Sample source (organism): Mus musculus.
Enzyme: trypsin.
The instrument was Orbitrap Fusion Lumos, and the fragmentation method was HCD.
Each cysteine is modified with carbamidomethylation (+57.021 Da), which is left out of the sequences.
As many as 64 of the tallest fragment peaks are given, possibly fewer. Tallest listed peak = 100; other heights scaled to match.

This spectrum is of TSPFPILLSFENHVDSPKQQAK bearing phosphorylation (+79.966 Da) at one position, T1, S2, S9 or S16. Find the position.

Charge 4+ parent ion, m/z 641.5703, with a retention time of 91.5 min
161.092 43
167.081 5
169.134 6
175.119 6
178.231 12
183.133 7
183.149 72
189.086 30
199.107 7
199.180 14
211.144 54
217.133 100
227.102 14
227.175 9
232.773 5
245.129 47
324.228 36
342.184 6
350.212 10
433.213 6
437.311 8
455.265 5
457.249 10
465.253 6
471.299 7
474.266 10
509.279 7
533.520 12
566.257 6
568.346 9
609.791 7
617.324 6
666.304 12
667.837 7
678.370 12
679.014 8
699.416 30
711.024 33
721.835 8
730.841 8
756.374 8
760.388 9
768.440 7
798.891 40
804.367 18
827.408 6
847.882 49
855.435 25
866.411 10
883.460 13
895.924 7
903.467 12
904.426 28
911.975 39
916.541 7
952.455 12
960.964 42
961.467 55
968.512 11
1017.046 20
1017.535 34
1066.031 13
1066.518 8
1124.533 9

Compatible with y11(2+) at 666.304, y13(2+) at 804.367 and y7 at 866.411: S16. Not compatible: S9. Putting the modification on S16 matches y18(3+) at 711.024, y14(2+) at 847.882 and y16(2+) at 960.964; putting it on S2 does not. The ions y18(3+) at 711.024, y14(2+) at 847.882 and y16(2+) at 960.964 fit S16 and not T1. The modification is placed on S16, which gives TSPFPILLSFENHVDS[Phospho]PKQQAK.

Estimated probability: 0.99
Peak assignments:
a2: 161.09
int PI-CO: 183.15
b2: 189.09
int IL-CO: 199.18
int PI: 211.14
int PF-CO: 217.13
int IL: 227.18
int PF: 245.13
int PIL: 324.23
y6(2+): 350.21
b4: 433.21
int PILL: 437.31
int PFPI: 455.27
int FPIL: 471.30
y4: 474.27
int PFPIL: 568.35
y11-H3PO4(2+): 617.32
y11(2+): 666.30
y6: 699.42
y18(3+): 711.02
y12-H2O(2+): 721.84
y12(2+): 730.84
y7-H3PO4: 768.44
y14-H3PO4(2+): 798.89
y13(2+): 804.37
y14(2+): 847.88
y15-H3PO4(2+): 855.44
y7: 866.41
y8-H3PO4: 883.46
y15-NH3(2+): 895.92
y15(2+): 904.43
y16-H3PO4(2+): 911.98
y16-NH3(2+): 952.46
y16(2+): 960.96
y16(2+) isotope: 961.47
y17-H3PO4(2+): 968.51
y18-H3PO4(2+): 1017.05
y18(2+): 1066.03